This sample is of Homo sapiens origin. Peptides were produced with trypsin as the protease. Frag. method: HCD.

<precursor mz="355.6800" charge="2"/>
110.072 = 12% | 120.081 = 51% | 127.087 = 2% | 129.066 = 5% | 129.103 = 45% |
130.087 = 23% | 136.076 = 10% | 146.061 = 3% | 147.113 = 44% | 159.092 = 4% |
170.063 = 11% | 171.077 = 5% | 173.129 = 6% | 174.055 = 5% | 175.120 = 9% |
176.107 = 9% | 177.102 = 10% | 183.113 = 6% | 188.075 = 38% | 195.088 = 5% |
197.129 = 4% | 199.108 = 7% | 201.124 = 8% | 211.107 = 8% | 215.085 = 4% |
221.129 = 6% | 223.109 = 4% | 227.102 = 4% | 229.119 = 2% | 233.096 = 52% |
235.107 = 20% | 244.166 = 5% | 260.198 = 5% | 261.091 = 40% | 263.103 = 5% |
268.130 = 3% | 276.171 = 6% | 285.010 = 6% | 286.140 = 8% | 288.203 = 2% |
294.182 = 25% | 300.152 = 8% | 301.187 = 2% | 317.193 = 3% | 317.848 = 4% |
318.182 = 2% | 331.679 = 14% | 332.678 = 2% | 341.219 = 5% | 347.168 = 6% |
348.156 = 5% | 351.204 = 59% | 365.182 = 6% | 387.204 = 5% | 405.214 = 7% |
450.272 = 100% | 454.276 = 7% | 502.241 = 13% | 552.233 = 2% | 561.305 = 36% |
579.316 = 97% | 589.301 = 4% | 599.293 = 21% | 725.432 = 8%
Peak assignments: y1 +K at 147.113, y2 +F at 294.182, y3 +G at 351.204, y4 +V at 450.272, y5 +E at 579.316, b2 +ME at 261.091, y1-H2O at 129.103, y1-NH3 at 130.087, y2-H2O at 276.171, y5-H2O at 561.305, a2 at 233.096, precursor-NH3++ at 347.168, int. EV-CO at 201.124, int. EV-H2O at 211.107, int. EV at 229.119, int. EVG-H2O at 268.130, int. EVG at 286.140, F immonium at 120.081
Top hit: MEVGFK
Assignment confidence: 99%
Could also be: none found
Formula: C32H51N7O9S
Monoisotopic mass: 709.3469 Da
Cleavages seen: 5 of 5
From protein: Trinucleotide repeat-containing gene 18 protein (TNRC18, O15417)
Position in protein: 1705-1710
Species: Homo sapiens
Measured neutral mass: 709.345 Da
Order taken from the database: none